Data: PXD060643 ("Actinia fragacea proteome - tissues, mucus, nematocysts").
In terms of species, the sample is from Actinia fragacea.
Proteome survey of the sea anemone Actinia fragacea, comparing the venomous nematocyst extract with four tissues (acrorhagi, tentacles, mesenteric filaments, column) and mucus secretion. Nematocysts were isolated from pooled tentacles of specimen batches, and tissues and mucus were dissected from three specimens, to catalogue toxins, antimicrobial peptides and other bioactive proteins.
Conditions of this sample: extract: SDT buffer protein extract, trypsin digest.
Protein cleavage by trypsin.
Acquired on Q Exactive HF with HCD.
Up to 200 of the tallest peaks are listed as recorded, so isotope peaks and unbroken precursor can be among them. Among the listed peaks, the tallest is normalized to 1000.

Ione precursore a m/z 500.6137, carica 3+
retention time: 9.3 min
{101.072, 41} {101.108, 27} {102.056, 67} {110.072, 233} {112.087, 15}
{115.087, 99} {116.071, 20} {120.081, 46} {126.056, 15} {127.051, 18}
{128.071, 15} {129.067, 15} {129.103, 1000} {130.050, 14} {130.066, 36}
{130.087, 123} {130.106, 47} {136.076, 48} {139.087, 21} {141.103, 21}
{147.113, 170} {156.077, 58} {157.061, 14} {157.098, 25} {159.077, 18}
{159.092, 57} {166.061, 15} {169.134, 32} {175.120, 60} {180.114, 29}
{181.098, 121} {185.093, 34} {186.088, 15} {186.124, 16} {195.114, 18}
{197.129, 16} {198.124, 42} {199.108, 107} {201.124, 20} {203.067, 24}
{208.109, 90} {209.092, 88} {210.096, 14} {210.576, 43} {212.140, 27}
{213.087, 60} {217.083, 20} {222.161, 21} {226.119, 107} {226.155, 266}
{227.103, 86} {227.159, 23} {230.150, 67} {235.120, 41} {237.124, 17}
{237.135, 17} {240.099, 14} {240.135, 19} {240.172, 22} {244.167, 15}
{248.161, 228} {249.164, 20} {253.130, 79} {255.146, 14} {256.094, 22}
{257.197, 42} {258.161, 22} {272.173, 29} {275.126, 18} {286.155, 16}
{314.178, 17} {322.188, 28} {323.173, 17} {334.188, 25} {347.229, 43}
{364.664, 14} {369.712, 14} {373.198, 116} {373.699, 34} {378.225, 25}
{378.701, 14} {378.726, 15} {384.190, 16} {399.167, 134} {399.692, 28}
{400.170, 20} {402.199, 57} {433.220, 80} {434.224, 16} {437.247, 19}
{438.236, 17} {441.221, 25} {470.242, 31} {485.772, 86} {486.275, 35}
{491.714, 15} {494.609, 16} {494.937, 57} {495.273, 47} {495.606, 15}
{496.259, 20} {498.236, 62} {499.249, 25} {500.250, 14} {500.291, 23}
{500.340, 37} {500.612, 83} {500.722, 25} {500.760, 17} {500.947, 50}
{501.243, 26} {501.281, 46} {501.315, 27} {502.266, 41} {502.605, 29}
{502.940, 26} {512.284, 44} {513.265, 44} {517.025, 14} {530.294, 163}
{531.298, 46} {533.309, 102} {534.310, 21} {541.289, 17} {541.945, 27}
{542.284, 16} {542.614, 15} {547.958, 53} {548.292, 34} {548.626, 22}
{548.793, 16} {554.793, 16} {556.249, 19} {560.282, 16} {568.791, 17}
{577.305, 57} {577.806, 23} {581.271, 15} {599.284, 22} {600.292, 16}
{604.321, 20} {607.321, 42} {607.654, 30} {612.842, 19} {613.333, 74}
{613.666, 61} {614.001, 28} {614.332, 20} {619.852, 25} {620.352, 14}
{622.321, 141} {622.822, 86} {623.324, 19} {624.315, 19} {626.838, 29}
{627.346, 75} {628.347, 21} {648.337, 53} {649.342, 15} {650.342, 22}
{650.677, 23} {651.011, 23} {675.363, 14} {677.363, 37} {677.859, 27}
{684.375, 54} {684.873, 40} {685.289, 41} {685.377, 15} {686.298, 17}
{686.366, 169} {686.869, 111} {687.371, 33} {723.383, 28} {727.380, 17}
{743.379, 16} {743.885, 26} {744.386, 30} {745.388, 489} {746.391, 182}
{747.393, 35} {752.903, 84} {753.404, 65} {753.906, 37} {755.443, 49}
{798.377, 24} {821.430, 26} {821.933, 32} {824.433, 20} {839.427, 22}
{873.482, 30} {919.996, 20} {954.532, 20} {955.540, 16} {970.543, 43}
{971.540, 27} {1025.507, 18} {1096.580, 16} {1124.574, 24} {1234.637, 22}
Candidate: KKGSEPKPDWVTK
Reliability: very strong
Not ruled out: none close
Modified residues: none; Molecular formula: C68H110N18O20; Precursor mass error: +3.3 ppm; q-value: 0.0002; Source protein: RNA-binding protein 25-like isoform X1 (LOC116309075, A0A6P8J6Q8); Location: 341-353
Marked peaks:
101.108 a1
102.056 E immonium
116.071 y2-17^2
129.103 b2^2
130.087 y1-17
147.113 y1
159.092 W immonium
185.093 int PD-28
186.124 int KG
199.108 int EP-28
201.124 int VT
209.092 int EP-18
210.096 int EP-18 iso1
213.087 int PD
217.083 int SE
226.155 int PK
227.103 int EP
227.159 int PK iso1
230.150 y2-18
240.172 b2-17
248.161 y2
249.164 y2 iso1
257.197 b2
258.161 int WV-28
286.155 int WV
314.178 b6^2
347.229 y3
369.712 b7-17^2
373.198 y6^2
373.699 y6^2 iso1
378.225 b7^2
378.726 b7^2 iso1
399.167 int PDW
400.170 int PDW iso1
402.199 int KGSE
437.247 y7^2
438.236 int PKPD
485.772 y8^2
486.275 y8^2 iso1
494.609 parent-18^3
494.937 parent-17^3
495.273 parent-17^3 iso1
495.606 parent-17^3 iso2
498.236 int PDWV
500.612 parent^3
500.947 parent^3 iso1
501.281 parent^3 iso2
512.284 b5-18
513.265 b5-17
530.294 b5
531.298 b5 iso1
533.309 y4
534.310 y4 iso1
541.289 y9-18^2
568.791 b10-17^2
577.305 b10^2
577.806 b10^2 iso1
599.284 int PDWVT
600.292 int PDWVT iso1
622.321 y11^2
622.822 y11^2 iso1
623.324 y11^2 iso2
624.315 int PKPDW
626.838 b11^2
627.346 b6
628.347 b6 iso1
648.337 y5
649.342 y5 iso1
677.363 b12^2
677.859 b12^2 iso1
686.366 y12^2
686.869 y12^2 iso1
687.371 y12^2 iso2
723.383 int PKPDWV
727.380 y6-18
745.388 y6
746.391 y6 iso1
747.393 y6 iso2
755.443 b7
873.482 y7
970.543 y8
971.540 y8 iso1